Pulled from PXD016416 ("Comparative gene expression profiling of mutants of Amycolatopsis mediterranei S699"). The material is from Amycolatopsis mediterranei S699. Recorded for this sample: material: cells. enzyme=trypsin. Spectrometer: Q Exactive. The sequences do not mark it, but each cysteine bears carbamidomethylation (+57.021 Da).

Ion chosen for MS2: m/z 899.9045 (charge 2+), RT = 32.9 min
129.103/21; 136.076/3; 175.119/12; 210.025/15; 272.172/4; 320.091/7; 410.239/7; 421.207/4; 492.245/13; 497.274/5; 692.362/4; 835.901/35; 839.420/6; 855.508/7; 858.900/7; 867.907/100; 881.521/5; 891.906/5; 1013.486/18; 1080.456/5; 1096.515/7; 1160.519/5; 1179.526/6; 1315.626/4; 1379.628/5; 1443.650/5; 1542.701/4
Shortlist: {"KYEM(+15.99)AM(+15.99)SSFSITSER": "99%"}
Formula: C75H119N19O28S2; Precursor error: +1.7 ppm; Share of listed intensity explained: 52%; Backbone bonds with an ion: 7 of 14; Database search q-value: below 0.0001; Neutral mass: 1797.794 Da; Order not fixed by the main ion series: K1-E3, M4-A5, S10-I11, T12-E14
Fragment annotation: 136.08 [Y immonium]; 175.12 [y1]; 421.21 [b3]; 492.25 [y4]; 692.36 [y6]; 839.42 [y7]; 867.91 [parent-CH4SO^2]; 1013.49 [y9]; 1160.52 [y10]